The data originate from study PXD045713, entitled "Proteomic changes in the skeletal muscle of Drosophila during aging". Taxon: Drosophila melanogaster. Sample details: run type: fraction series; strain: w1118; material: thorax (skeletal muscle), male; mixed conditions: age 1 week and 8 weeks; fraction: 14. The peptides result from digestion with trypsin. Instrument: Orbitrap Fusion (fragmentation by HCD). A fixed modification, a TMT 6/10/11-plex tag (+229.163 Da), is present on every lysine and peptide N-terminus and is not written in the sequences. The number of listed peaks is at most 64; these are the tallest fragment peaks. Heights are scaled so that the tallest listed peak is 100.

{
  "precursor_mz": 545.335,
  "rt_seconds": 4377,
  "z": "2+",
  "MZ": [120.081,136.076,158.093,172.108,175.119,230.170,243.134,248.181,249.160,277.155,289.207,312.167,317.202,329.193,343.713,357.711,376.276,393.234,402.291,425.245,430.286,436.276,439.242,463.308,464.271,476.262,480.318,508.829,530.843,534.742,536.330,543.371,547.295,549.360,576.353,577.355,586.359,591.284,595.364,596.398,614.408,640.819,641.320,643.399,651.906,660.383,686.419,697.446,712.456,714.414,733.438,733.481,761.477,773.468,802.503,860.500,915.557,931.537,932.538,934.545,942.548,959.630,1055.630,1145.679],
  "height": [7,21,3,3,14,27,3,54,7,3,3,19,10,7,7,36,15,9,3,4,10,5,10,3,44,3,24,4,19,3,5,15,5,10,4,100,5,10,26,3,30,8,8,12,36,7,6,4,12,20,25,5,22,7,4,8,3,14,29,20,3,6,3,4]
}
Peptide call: SLLAFPGR, probability 99%
Modified residues: only the fixed ones; Elemental formula: C48[13C]4H85N12[15N]O12; Explained intensity: 24%; Source protein: LD32381p (Dmel\CG11975, Q9VHJ2); Position in protein: 154-161; Protein's organism: Drosophila melanogaster; Observed mass: 1088.655 Da; Order not shown by the fragments: P6-G7
Peaks accounted for: 614.408 -> b4, 230.170 -> tag ion, 761.477 -> b5, 312.167 -> y3-NH3, 543.371 -> b3, 175.119 -> y1, 430.286 -> b2, 317.202 -> b1, 329.193 -> y3, 120.081 -> imm. F, 660.383 -> y6, 773.468 -> y7, 547.295 -> y5, 536.330 -> prec-H2O++, 733.481 -> a5, 476.262 -> y4, 402.291 -> a2, 158.093 -> y1-NH3, 596.398 -> b4-H2O, 915.557 -> b7, 289.207 -> a1